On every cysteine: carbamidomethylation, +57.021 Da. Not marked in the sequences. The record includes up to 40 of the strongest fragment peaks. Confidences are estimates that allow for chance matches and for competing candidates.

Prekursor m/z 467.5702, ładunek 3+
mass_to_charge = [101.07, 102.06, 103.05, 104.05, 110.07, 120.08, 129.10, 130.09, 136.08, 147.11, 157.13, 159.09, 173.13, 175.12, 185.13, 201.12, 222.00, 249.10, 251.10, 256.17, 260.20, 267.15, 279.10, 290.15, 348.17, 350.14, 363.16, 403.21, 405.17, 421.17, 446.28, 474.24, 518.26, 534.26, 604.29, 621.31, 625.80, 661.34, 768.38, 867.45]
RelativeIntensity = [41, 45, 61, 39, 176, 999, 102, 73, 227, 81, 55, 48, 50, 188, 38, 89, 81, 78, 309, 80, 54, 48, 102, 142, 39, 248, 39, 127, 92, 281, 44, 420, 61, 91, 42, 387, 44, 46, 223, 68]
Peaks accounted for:
- y1, 175.12
- y3, 403.21
- y4, 474.24
- y5, 621.31
- y6, 768.38
- y7, 867.45
- b2, 279.10
- b3, 350.14
- b4, 421.17
- b5, 534.26
- y5-NH3, 604.29
- a2, 251.10
- int. AI-CO, 157.13
- int. AI, 185.13
- int. AAI, 256.17
- imm(F), 120.08
- imm(Y), 136.08
Interpretation: DYAAIVFFANNR
Confidence: 99%
Mods: none
Molecular formula: C65H93N17O18
Calculated monoisotopic mass: 1399.6884 Da
Error: +0.2 ppm
Explained intensity: 71%
Protein match: Acidic fibroblast growth factor intracellular-binding protein (FIBP, O43427)
Neutral mass: 1399.689 Da

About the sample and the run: The specimen is from Homo sapiens. Recorded for this sample: material: bladder tissue; method: LC-MS/MS, Q Exactive HF. Proteolytic enzyme: trypsin. The data were collected using HCD fragmentation.